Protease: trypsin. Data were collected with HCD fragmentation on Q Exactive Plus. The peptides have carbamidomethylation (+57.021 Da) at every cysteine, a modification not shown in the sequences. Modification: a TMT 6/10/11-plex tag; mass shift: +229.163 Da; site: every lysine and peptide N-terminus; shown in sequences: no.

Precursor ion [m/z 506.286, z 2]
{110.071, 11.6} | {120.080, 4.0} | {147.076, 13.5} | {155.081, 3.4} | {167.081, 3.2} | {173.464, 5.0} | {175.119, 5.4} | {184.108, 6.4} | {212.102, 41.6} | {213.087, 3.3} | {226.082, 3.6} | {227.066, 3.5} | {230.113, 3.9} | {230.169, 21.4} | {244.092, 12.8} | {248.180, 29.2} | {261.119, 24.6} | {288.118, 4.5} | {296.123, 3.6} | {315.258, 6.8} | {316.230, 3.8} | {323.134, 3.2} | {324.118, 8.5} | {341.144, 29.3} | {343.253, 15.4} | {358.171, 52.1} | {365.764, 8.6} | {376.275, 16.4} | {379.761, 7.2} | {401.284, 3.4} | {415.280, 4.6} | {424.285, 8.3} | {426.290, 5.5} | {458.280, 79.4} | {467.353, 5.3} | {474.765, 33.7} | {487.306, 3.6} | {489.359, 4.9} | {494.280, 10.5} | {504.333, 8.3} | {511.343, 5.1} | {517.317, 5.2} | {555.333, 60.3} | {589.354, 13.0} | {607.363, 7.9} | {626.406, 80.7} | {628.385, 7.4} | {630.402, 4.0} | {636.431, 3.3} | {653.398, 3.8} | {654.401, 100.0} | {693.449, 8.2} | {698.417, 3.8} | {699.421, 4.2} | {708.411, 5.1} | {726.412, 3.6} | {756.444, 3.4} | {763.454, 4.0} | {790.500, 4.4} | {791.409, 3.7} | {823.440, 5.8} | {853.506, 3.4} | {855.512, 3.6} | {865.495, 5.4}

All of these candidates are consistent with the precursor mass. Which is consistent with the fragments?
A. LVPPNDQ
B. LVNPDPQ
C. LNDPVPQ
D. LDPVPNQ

The answer is LDPVPNQ, option D.

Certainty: 99%
Marked peaks: {"147.076": "y(1)", "184.108": "int. PN-CO", "212.102": "int. PN", "213.087": "int. DP", "230.169": "whole tag", "244.092": "y(2)-NH3", "261.119": "y(2)", "315.258": "a(1)", "341.144": "y(3)-NH3", "343.253": "b(1)", "358.171": "y(3)", "458.280": "b(2)", "555.333": "b(3)", "626.406": "a(4)", "654.401": "b(4)", "865.495": "b(6)"}